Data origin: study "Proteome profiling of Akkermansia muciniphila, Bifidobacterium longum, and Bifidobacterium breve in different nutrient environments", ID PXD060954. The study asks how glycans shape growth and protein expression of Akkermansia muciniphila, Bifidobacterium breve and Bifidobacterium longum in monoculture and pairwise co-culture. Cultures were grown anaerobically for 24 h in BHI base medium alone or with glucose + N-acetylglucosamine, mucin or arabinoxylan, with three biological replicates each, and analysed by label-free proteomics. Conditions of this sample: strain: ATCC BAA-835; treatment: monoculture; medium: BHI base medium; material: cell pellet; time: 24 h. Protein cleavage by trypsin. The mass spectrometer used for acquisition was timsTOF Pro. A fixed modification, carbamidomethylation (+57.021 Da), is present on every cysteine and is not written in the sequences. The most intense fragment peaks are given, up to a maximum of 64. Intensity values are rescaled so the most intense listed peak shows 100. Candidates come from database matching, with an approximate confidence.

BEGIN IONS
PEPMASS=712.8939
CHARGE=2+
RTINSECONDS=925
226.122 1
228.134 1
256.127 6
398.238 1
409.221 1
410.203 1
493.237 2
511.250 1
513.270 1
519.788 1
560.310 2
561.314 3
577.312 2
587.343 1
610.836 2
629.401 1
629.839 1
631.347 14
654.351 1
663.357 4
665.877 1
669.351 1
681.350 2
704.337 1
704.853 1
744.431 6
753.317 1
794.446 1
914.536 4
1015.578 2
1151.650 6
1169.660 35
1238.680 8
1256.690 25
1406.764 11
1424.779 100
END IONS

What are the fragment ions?
prec	1424.779
y12	1169.660
y13	1256.690
y6	631.347
y13-H2O	1238.680
b3	256.127
y7	744.431
y12-H2O	1151.650
y9	914.536
b6-H2O	493.237
b8	681.350
y10	1015.578
y5	560.310
b5	410.203
a3	228.134
b6	511.250
b9	794.446

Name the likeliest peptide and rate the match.
PASPGTGLIAGNTIR
Posterior probability: 0.99
Alternatives: none found

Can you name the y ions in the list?
y5, y6, y7, y9, y10, y12 and y13.

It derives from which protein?
Small ribosomal subunit protein uS5 (rpsE, B2UQM7), residues 94 to 108.

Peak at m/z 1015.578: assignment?
That's y10 at m/z 1015.578, in other words the last 10 residues (TGLIAGNTIR), charge 1+.

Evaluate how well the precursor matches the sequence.
Since the calculated m/z is 712.8964, the error works out to -3.6 ppm.